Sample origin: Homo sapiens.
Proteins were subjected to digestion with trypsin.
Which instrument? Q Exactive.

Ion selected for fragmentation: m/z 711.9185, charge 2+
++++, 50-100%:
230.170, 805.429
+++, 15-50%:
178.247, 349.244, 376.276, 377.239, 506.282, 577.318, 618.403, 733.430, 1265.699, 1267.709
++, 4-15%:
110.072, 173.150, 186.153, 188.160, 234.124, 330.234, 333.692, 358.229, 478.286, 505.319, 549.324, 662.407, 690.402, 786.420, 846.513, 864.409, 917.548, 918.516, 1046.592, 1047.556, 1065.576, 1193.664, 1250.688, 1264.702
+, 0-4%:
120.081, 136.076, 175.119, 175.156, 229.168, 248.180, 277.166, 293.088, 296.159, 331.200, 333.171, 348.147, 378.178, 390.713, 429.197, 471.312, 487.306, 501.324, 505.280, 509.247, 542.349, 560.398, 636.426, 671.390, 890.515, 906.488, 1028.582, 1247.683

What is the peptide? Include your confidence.
(tmt)-FEALDIEK(tmt), 0.99

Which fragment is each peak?
376.28 y1 +K(tmt); 505.32 y2 +E; 618.40 y3 +I; 733.43 y4 +D; 846.51 y5 +L; 917.55 y6 +A; 1046.59 y7 +E; 377.24 b1 +(tmt)-F; 506.28 b2 +E; 577.32 b3 +A; 690.40 b4 +L; 805.43 b5 +D; 918.52 b6 +I; 1047.56 b7 +E; 487.31 y2-H2O; 1028.58 y7-H2O; 349.24 a1; 478.29 a2; 549.32 a3; 662.41 a4; 890.52 a6; 429.20 internal EALD; 120.08 imm(F); 230.17 tag ion

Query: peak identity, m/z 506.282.
That's b2 at m/z 506.282, in other words the first 2 residues (FE), charge 1+.